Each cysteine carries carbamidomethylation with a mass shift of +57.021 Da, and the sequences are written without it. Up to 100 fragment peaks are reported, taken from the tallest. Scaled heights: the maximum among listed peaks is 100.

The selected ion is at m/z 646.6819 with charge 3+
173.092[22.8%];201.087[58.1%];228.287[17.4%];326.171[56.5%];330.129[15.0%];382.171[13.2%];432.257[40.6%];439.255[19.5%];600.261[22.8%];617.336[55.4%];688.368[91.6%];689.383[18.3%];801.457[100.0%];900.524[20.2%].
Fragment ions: 432.257 (y4) | 617.336 (y6 +NA) | 688.368 (y7 +A) | 801.457 (y8 +I) | 900.524 (y9 +V) | 201.087 (b2 +AE) | 330.129 (b3 +E) | 600.261 (b7) | 173.092 (a2) | 326.171 (PLD internal) | 439.255 (PLDI internal)
Rank 1: AEEAAGAPLDIVIANAGVTR
Assignment confidence: probable, 90%
Modified residues: none
Elemental formula: C83H140N24O29
Explained intensity: 91%
From protein: 3-oxoacyl-[acyl-carrier-protein] reductase (CCNA_01747, A0A0H3C8Q3)
Residues: 74-93
Protein's organism: Caulobacter vibrioides
Measured neutral mass: 1937.024 Da
Residues whose order the peaks leave open: A1-E2, A4-A7, P8-I11, N15-A16, G17-R20

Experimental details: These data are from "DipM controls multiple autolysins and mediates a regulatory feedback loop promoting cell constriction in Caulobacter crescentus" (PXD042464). Organism(s): Caulobacter vibrioides. Sample details: strain: NA1000 derivative; material: cells; extract: anti-FLAG co-immunoprecipitation after formaldehyde crosslinking. The proteins underwent trypsin digestion. Note that the data were acquired on Q Exactive Plus with HCD fragmentation.